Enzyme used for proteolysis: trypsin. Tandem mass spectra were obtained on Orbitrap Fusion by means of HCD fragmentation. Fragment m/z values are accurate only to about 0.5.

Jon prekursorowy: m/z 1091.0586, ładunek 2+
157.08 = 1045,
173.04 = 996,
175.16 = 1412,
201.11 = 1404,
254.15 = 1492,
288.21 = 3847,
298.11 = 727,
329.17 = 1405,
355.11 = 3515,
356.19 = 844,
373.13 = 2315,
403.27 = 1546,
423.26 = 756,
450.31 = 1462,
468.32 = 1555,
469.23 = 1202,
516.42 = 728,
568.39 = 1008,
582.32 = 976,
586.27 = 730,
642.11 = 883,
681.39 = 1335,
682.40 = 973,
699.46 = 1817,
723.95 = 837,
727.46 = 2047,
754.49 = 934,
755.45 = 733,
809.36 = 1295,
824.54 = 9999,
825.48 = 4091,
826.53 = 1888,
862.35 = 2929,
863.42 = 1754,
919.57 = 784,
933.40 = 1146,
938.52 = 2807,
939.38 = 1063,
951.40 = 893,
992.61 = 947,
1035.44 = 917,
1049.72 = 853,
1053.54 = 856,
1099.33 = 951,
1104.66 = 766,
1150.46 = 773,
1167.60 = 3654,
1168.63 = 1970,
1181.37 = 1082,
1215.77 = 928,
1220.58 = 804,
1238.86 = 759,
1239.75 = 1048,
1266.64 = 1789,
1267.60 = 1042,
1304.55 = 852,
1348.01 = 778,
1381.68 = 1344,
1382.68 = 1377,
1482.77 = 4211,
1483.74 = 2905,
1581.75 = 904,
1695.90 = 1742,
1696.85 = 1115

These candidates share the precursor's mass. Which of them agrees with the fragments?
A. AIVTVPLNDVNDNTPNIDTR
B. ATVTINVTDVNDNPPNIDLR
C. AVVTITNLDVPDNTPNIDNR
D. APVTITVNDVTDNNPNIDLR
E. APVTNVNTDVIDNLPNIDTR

Answer B: ATVTINVTDVNDNPPNIDLR. Ion matches (b and y): 1 for A, 17 for B, 4 for C, 7 for D and 4 for E.

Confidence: high, 99%
Peaks accounted for: y1+ = 175.16, y2+ = 288.21, y3+ = 403.27, y4+ = 516.42, y6+ = 727.46, y7+ = 824.54, y8+ = 938.52, y9+ = 1053.54, y10+ = 1167.60, y11+ = 1266.64, y12+ = 1381.68, y13+ = 1482.77, y14+ = 1581.75, y15+ = 1695.90, b2+ = 173.04, b4+ = 373.13, b7+ = 699.46, y1-H2O+ = 157.08, y10-NH3+ = 1150.46, b3-H2O+ = 254.15, b4-H2O+ = 355.11, b5-H2O+ = 468.32, b6-H2O+ = 582.32, b7-H2O+ = 681.39, b4-H2O+ 13C = 356.19, y7+ 13C = 825.48, y8+ 13C = 939.38, y10+ 13C = 1168.63, y11+ 13C = 1267.60, y12+ 13C = 1382.68, y13+ 13C = 1483.74, y15+ 13C = 1696.85